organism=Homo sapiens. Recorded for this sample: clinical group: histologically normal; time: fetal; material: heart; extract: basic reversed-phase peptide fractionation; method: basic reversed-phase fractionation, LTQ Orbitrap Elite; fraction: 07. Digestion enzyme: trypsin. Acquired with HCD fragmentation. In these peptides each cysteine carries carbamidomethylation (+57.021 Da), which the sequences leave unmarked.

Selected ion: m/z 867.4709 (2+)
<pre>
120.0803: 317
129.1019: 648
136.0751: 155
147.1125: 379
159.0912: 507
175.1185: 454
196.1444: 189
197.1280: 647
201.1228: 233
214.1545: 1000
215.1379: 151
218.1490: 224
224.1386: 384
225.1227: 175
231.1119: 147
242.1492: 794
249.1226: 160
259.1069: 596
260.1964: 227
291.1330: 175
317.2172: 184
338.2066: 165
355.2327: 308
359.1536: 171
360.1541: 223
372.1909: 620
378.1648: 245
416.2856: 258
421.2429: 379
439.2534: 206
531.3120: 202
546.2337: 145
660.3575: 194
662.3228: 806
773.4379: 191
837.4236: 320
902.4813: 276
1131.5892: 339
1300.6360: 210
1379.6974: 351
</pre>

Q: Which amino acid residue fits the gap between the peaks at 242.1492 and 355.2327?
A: The step is 113.0835; leucine or isoleucine (L/I) has residue mass 113.0841 and matches it.

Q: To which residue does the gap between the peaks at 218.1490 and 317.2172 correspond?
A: Gap of 99.0682 observed, consistent with residue mass 99.0684 for valine (V).

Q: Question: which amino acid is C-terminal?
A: Lysine (K).

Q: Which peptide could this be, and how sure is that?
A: QLITFTQELQ(+0.98)DVVAK (very high, 99%)

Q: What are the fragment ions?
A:
120.0803	imm. F
129.1019	y1-H2O
147.1125	y1
197.1280	int IT-H2O
201.1228	y2-NH3
214.1545	a2
215.1379	int IT
218.1490	y2
224.1386	b2-H2O
225.1227	b2-NH3
231.1119	int TF-H2O
242.1492	b2
249.1226	int TF
317.2172	y3
338.2066	b3-NH3
355.2327	b3
359.1536	int TQE
416.2856	y4
439.2534	b4-NH3
531.3120	y5
660.3575	y6
773.4379	y7
902.4813	y8
1131.5892	y10
1300.6360	b11-H2O
1379.6974	y12

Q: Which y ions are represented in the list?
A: y1, y2, y3, y4, y5, y6, y7, y8, y10 and y12.

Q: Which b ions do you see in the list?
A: b2 and b3.

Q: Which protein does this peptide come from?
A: Titin (TTN, Q8WZ42), residues 2172 to 2186.

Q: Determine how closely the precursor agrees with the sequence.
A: theoretical_mz=867.4696; error=+1.5 ppm.